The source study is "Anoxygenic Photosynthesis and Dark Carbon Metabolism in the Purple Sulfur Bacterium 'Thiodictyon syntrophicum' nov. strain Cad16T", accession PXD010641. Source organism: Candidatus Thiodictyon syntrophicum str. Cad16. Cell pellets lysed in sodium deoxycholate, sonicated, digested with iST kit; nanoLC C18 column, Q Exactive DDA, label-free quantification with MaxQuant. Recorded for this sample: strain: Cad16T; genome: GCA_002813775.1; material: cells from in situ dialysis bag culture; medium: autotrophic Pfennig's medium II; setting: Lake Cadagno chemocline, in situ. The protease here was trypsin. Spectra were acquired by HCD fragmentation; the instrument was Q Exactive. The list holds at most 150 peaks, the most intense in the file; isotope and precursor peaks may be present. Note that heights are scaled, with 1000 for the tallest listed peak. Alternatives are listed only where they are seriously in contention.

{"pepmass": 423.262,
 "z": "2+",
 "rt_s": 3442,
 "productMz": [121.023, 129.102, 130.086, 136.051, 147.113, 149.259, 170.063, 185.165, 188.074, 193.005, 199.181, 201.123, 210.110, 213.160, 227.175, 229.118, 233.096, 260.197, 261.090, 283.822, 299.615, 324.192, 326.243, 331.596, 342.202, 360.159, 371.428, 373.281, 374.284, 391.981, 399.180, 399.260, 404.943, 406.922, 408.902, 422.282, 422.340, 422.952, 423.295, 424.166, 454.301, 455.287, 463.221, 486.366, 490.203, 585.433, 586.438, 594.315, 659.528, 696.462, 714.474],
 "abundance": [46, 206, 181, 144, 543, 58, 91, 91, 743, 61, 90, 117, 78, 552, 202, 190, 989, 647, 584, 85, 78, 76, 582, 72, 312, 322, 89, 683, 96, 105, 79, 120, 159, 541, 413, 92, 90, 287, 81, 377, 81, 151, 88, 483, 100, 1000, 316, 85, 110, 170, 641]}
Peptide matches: {"MEVILLK": "99%"}
Modifications: none | Cleavages seen: 6 of 6 | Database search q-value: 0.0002 | Measured neutral mass: 844.509 Da
Fragment ions: 129.10 y1-H2O, 130.09 y1-NH3, 147.11 y1, 185.17 internal VI-CO, 199.18 internal IL-CO, 201.12 internal EV-CO, 213.16 internal VI, 227.18 internal IL, 229.12 internal EV, 233.10 a2, 260.20 y2, 261.09 b2, 324.19 internal EVI-H2O, 326.24 internal VIL, 342.20 internal EVI, 360.16 b3, 373.28 y3, 374.28 y3 M+1, 455.29 internal EVIL, 486.37 y4, 585.43 y5, 586.44 y5 M+1, 696.46 y6-H2O, 714.47 y6